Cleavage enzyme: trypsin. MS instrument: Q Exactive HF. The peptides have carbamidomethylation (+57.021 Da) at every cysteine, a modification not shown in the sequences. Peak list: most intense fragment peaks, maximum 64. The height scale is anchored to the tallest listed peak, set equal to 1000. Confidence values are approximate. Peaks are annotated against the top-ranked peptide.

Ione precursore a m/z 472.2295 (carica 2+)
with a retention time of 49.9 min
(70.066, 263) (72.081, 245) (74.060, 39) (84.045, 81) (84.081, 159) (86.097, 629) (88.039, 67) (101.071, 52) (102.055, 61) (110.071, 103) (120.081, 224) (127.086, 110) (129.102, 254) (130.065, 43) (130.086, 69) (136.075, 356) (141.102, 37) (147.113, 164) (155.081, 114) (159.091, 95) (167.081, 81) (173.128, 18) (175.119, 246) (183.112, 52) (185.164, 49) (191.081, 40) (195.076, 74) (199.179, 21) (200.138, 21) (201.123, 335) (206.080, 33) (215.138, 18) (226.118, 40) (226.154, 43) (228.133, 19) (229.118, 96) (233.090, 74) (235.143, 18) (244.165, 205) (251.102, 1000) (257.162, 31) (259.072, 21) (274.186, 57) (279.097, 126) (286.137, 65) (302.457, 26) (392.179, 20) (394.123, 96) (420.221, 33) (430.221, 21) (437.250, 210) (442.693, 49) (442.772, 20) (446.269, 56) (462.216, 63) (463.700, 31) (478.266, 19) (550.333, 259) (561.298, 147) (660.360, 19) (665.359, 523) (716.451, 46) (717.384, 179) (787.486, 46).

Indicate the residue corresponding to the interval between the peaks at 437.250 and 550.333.
Observed 113.083, residue mass 113.084, matched to leucine or isoleucine (L/I).

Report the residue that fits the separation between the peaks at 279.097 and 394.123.
The gap comes to 115.026. The residue that fits is aspartate (D), residue mass 115.027.

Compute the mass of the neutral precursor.
942.444 Da, calculated as (m/z − 1.00728) × 2.

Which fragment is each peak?
175.119,y1 +R
274.186,y2 +V
437.250,y3 +Y
550.333,y4 +I
665.359,y5 +D
279.097,b2 +DY
394.123,b3 +D
257.162,y2-NH3
420.221,y3-NH3
88.039,a1
251.102,a2
201.123,int(DI-CO)
229.118,int(DI)
392.179,int(YDI)
72.081,immonium V
86.097,immonium L/I
136.075,immonium Y

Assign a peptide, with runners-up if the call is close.
DYDIYVR (confidence 99%)

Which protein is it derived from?
choline-phosphate cytidylyltransferase (A0A7M7H7C6), residues 278 to 284 (not unique: other genes encoding it, 5).